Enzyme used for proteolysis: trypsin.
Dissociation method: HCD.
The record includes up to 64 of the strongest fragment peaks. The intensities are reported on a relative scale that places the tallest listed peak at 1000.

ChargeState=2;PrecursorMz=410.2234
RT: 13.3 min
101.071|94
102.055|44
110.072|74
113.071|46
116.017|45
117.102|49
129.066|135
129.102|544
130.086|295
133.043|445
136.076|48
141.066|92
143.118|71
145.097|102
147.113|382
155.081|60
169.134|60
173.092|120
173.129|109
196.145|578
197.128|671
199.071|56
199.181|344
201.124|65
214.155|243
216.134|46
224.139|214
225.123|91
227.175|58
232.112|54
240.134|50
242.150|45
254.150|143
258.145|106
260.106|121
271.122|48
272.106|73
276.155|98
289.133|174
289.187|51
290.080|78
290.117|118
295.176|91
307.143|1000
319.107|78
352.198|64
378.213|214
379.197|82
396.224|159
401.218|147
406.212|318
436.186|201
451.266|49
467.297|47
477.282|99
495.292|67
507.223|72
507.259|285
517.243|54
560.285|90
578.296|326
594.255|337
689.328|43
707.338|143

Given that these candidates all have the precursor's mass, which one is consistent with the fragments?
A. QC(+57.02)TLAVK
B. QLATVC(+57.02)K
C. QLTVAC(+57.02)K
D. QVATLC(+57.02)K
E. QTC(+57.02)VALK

B fits best.

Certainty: 0.99
Fragment matches:
307.143	y2
129.102	y1-H2O
133.043	imm C(cam)
147.113	y1
578.296	y5
406.212	y3
130.086	y1-NH3
507.259	y4
214.155	a2
224.139	b2-H2O
289.133	y2-H2O
396.224	b4-H2O
401.218	prec-H2O^2
290.117	y2-NH3
101.071	a1
225.123	b2-NH3
295.176	b3-H2O
560.285	y5-H2O
495.292	b5-H2O
242.150	b2